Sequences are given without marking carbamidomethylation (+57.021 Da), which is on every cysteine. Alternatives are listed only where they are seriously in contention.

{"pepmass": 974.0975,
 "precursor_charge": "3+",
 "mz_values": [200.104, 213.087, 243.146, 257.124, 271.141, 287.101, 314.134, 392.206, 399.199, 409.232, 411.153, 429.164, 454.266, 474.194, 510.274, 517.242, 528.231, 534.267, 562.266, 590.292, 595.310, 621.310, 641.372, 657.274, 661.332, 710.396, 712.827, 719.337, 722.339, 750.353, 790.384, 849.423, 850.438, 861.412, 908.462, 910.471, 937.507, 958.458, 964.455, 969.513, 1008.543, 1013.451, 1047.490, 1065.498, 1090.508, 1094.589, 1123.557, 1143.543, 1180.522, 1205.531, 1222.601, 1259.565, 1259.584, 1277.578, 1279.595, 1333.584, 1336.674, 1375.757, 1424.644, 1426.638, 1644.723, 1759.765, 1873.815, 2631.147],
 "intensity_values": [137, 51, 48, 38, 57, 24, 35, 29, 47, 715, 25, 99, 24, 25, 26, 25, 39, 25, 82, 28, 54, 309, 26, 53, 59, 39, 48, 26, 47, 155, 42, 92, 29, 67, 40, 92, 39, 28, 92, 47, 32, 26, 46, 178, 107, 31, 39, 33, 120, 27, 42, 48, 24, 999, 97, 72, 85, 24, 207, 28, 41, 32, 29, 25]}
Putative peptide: AAGAQYVEAWNDGYFPDTDVEPDPHR [almost certain, 99%]
Formula: C130H178N34O44; Theoretical neutral mass: 2919.2736 Da; Precursor error: -1.0 ppm; Bonds covered: 20 of 25; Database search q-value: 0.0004; Neutral mass: 2919.271 Da
Fragment matches:
* 200.104 = b3
* 213.087 = internal PD
* 243.146 = a4
* 257.124 = internal GAQ
* 271.141 = b4
* 287.101 = internal NDG
* 314.134 = internal PDT
* 392.206 = y3-17
* 399.199 = b5
* 409.232 = y3
* 429.164 = internal PDTD
* 528.231 = internal PDTDV
* 534.267 = a6
* 562.266 = b6
* 621.310 = y5
* 657.274 = internal PDTDVE
* 661.332 = b7
* 712.827 = y12^2
* 750.353 = y6
* 790.384 = b8
* 849.423 = y7
* 861.412 = b9
* 964.455 = y8
* 1047.490 = b10
* 1065.498 = y9
* 1180.522 = y10
* 1259.565 = y11-18
* 1277.578 = y11
* 1333.584 = b13
* 1424.644 = y12
* 1644.723 = y14
* 1759.765 = y15
* 1873.815 = y16

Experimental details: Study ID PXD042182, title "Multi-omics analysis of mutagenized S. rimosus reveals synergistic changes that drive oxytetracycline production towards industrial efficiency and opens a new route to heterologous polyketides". Sampled organism(s): Streptomyces rimosus subsp. rimosus. Sample details: material: cells. Digest: trypsin. Instrument for these spectra: Q Exactive HF. The software merged each recognised isotope cluster into one peak at charge 1.